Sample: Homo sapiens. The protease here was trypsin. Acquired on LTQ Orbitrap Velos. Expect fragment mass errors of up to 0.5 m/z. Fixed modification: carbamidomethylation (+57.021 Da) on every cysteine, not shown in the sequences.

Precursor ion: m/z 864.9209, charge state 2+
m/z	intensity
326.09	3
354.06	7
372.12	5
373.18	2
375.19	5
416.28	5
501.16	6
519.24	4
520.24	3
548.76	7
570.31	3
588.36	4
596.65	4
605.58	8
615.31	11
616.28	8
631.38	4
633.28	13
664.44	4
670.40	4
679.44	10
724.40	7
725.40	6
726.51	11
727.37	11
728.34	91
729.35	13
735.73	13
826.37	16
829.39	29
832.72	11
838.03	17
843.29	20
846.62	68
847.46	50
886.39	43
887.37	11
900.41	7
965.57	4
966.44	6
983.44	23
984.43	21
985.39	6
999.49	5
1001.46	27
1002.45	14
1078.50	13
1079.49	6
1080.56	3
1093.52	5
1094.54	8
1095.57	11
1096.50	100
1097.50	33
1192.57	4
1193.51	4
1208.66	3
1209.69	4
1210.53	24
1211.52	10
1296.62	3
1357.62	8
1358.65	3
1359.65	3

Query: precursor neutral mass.
M = (m/z − 1.00728) × 2 = 1727.827 Da.

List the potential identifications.
EEIFNPLGTPSQNM(ox)K(+8) (high)

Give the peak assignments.
b3-H2O 354.06, b3 372.12, y3 416.28, b4-H2O 501.16, b4 519.24, y10(2+) 548.76, b5-H2O 615.31, y5 631.38, b5 633.28, y12(2+) 679.44, y6 728.34, y6 iso1 729.35, y13(2+) 735.73, b7-NH3 826.37, y7 829.39, b7 843.29, y8 886.39, y8 iso1 887.37, b8 900.41, b9-H2O 983.44, y9 999.49, b9 1001.46, b9 iso1 1002.45, y10-H2O 1078.50, y10 1096.50, y10 iso1 1097.50, y11-H2O 1192.57, y11-NH3 1193.51, y11 1210.53, y11 iso1 1211.52, b12-NH3 1296.62, y12 1357.62, y12 iso1 1358.65